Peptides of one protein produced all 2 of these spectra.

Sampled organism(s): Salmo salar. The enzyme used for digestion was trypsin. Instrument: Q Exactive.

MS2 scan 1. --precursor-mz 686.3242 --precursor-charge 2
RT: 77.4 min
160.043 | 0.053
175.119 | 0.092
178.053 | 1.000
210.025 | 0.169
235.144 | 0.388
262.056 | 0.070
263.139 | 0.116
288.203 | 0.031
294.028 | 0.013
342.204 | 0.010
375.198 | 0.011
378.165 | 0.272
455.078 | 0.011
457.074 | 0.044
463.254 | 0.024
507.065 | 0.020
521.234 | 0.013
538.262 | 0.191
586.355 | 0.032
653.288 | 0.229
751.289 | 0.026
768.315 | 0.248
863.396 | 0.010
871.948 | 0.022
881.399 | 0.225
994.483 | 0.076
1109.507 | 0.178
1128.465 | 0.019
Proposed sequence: YVDILN(+0.98)DYAER
Estimated probability: 0.99
Fragment matches: 175.119 y1, 235.144 a2, 263.139 b2, 342.204 int. DIL, 375.198 y3, 378.165 b3, 521.234 y4-NH3, 538.262 y4, 653.288 y5, 751.289 y6-NH3, 768.315 y6, 863.396 y7-H2O, 881.399 y7, 994.483 y8, 1109.507 y9

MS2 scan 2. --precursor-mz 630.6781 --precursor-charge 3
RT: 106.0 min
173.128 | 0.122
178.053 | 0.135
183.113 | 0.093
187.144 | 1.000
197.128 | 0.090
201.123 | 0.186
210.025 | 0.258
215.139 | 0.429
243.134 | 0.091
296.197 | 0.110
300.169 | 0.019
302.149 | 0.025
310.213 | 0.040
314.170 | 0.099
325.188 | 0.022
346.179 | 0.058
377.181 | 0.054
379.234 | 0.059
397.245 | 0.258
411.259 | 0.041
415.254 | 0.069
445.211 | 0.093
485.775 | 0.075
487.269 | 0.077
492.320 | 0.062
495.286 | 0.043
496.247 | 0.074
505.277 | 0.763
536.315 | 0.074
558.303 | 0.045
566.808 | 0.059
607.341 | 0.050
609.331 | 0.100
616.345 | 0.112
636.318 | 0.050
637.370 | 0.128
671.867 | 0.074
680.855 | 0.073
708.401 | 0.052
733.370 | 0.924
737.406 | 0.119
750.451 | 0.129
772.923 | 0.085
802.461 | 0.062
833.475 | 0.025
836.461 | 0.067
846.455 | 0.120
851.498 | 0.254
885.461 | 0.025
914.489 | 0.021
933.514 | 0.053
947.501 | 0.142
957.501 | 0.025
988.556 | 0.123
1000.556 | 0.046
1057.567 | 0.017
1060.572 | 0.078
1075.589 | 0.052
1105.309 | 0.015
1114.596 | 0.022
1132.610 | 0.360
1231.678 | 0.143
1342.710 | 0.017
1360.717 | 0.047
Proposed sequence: TLMALEVGSHTLTFTLR
Estimated probability: 0.99
Fragment matches: 187.144 a2, 197.128 b2-H2O, 215.139 b2, 243.134 int. LE, 314.170 int. ALE, 346.179 b3, 445.211 int. MALE, 485.775 y8-H2O^2+, 536.315 y4, 566.808 y10^2+, 607.341 y11-H2O^2+, 616.345 y11^2+, 637.370 y5, 737.406 y13^2+, 750.451 y6, 772.923 y14^2+, 851.498 y7, 988.556 y8, 1075.589 y9, 1114.596 y10-H2O, 1132.610 y10, 1231.678 y11, 1342.710 y12-H2O, 1360.717 y12

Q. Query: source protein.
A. Complement C5 isoform X1 (c5, A0A1S3PRG9).